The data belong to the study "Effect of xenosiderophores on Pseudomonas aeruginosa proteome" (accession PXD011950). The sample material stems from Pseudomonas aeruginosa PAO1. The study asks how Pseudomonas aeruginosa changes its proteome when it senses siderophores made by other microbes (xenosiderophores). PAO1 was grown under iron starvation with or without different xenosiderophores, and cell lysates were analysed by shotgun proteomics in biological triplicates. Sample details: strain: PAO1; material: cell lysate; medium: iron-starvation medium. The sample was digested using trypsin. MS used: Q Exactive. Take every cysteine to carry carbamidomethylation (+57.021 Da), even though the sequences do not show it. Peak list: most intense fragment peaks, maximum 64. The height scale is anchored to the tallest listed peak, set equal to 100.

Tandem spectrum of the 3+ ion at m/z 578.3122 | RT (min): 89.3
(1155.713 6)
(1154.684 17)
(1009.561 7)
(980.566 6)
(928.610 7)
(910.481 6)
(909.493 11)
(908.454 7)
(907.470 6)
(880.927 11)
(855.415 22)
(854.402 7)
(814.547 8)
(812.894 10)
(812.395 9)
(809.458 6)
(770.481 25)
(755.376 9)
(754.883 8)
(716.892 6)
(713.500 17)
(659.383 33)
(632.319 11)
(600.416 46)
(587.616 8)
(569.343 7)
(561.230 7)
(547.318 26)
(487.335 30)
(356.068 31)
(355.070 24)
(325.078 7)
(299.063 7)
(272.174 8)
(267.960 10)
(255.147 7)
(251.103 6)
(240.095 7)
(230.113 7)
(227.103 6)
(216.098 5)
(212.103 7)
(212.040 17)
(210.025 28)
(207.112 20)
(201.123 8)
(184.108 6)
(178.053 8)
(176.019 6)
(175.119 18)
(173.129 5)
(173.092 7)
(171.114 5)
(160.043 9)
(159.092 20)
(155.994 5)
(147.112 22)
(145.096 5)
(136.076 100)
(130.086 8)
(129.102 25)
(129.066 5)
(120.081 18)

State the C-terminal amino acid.
Lysine, symbol K.

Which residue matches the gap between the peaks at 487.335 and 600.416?
Spacing 113.081 -> leucine or isoleucine (L/I), residue mass 113.084.

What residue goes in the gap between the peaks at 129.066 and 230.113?
Taking the difference yields 101.047, in agreement with threonine (T), residue mass 101.048.

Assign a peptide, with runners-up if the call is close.
AGTADYPENTLLAIRK
Confidence: 0.99

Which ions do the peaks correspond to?
y1 at 147.11 | y4 at 487.34 | y5 at 600.42 | y6 at 713.50 | y7 at 814.55 | y10 at 1154.68 | y11 2+ at 659.38 | y12 2+ at 716.89 | b2 at 129.07 | b3 at 230.11 | y1-H2O at 129.10 | y1-NH3 at 130.09 | y10-NH3 2+ at 569.34 | b3-H2O at 212.10 | b6-H2O at 561.23 | immonium Y at 136.08

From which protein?
GP-PDE domain-containing protein (PA4792, Q9HV16), residues 38 to 53.